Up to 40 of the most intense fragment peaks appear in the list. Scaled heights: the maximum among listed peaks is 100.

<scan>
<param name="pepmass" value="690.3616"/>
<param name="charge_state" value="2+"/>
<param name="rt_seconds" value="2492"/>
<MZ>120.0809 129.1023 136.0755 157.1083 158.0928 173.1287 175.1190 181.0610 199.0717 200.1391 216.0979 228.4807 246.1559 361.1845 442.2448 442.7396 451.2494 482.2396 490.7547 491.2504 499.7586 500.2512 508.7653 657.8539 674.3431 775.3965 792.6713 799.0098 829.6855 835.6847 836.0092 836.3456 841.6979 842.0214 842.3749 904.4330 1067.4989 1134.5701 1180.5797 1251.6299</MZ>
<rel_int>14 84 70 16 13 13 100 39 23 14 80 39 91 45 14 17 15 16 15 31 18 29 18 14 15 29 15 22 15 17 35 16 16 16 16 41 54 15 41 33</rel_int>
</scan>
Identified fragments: 136.0755 = immonium Y, 157.1083 = y1-H2O+, 158.0928 = y1-NH3+, 175.1190 = y1+, 200.1391 = b2+, 246.1559 = y2+, 361.1845 = y3+, 674.3431 = y6+, 775.3965 = y7+, 904.4330 = y8+, 1067.4989 = y9+, 1134.5701 = b10+, 1180.5797 = y10+, 1251.6299 = y11+
Rank 1: KALYETELADAR [99%]
Error: -0.4 ppm; Bond coverage: 9 of 11; Source protein: Lamin-B1 (LMNB1, P20700); Neutral mass: 1378.709 Da; Order not shown by the fragments: E7-A9

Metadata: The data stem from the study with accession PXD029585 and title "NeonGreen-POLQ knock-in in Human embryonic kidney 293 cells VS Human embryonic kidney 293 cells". Material from Homo sapiens was analysed. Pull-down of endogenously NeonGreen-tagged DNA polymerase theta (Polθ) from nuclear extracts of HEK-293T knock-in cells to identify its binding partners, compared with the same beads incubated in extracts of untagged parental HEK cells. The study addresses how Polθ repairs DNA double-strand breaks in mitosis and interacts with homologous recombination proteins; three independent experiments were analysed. Experimental condition: strain: HEK-293T; material: nuclear extract; extract: mNeonGreen-Trap immunoprecipitation. The digest was prepared with trypsin. Instrument = Orbitrap Exploris 480; fragmentation = HCD.